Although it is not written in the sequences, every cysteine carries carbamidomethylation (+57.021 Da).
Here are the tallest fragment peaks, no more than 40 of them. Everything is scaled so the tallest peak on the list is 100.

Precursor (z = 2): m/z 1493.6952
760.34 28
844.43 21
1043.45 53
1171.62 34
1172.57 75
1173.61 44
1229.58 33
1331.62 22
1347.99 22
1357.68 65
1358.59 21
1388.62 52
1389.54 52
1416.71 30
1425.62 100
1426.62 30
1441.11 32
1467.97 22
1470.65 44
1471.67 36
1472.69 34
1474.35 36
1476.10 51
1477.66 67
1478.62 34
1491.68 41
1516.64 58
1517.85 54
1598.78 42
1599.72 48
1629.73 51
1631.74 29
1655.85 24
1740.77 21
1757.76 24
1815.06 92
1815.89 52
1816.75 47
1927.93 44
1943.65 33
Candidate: HHQEEVGELLGQIQGCGAAQAQAQAEAR
ID confidence: fairly confident
Calculated monoisotopic mass: 2985.4111 Da
Intensity explained: 53%
Cleavages seen: 11 of 27
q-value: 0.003
Protein match: Neurofilament heavy polypeptide (Nefh, P16884)
Position in protein: 229-256
Stretches of unproven order: H1-V6, G7-L9, G17-A18, A19-Q20, A21-R28
Annotated peaks:
760.34 28 b6
844.43 21 y8
1043.45 53 y10
1171.62 34 y12
1172.57 75 b10
1173.61 44 b10+i
1229.58 33 b11
1331.62 22 y13
1347.99 22 n/a
1357.68 65 b12
1358.59 21 b12+i
1388.62 52 y14
1389.54 52 y14+i
1416.71 30 n/a
1425.62 100 n/a
1426.62 30 n/a
1441.11 32 n/a
1467.97 22 n/a
1470.65 44 b13
1471.67 36 b13+i
1472.69 34 n/a
1474.35 36 n/a
1476.10 51 n/a
1477.66 67 n/a
1478.62 34 n/a
1491.68 41 n/a
1516.64 58 y15
1517.85 54 n/a
1598.78 42 b14
1599.72 48 b14+i
1629.73 51 y16
1631.74 29 n/a
1655.85 24 b15
1740.77 21 y17-NH3
1757.76 24 y17
1815.06 92 n/a
1815.89 52 n/a
1816.75 47 n/a
1927.93 44 y19
1943.65 33 n/a

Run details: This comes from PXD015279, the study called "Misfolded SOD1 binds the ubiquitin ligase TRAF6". Species sampled: Rattus norvegicus. Recorded for this sample: material: spinal cord mitochondria; genotype: SOD1 G93A transgenic; health: symptomatic ALS model; treatment: pull-down with anti-misfolded SOD1 antibody B8H10. The digest was prepared with trypsin. Data acquired on LTQ. Low-resolution MS/MS; allow 0.5 m/z on fragment masses.